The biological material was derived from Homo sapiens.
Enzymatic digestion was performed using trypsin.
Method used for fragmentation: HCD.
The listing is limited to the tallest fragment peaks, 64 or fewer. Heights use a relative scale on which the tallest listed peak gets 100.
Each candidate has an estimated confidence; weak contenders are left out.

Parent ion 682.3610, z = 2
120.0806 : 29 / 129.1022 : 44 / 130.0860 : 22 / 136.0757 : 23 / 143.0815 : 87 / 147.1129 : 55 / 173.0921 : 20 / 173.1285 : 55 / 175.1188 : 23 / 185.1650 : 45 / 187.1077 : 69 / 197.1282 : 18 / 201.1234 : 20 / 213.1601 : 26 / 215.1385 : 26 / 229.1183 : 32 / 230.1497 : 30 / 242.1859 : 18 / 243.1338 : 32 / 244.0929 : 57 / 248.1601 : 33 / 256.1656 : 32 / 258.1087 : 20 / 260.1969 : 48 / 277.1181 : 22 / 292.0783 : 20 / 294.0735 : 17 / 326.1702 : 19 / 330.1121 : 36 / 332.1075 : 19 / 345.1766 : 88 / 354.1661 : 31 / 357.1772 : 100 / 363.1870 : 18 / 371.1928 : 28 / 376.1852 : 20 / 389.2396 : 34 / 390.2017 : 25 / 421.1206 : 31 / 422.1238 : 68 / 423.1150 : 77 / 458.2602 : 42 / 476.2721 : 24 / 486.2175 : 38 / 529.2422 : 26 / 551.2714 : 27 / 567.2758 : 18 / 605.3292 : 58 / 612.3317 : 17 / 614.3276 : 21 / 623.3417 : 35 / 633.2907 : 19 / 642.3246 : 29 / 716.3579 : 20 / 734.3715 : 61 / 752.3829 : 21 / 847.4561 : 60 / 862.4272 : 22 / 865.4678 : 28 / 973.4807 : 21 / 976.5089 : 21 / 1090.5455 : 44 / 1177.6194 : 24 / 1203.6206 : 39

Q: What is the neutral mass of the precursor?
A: 1362.707 Da; that is (m/z − 1.00728) times 2.

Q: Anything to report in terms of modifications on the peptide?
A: Yes (carbamylation on the N-terminus).

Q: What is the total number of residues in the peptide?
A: It contains 11 residues.

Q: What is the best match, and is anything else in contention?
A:
1. [Carbamyl]-VLDQIEFLDTK [99%]

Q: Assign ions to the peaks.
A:
mz,ion
120.0806,imm F
129.1022,y1-H2O
130.0860,y1-NH3
143.0815,b1
147.1129,y1
230.1497,y2-H2O
248.1601,y2
256.1656,b2
345.1766,y3-H2O
357.1772,int LDQ
363.1870,y3
371.1928,b3
376.1852,int FLD
390.2017,int IEF
458.2602,y4-H2O
476.2721,y4
486.2175,int DQIE
605.3292,y5-H2O
612.3317,b5
623.3417,y5
734.3715,y6-H2O
752.3829,y6
847.4561,y7-H2O
865.4678,y7
1090.5455,y9-H2O
1203.6206,y10-H2O

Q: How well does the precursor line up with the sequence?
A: Computed m/z 682.3588, giving +3.2 ppm error.

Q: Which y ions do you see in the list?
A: y1, y2, y3, y4, y5, y6 and y7.

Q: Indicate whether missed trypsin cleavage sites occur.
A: No.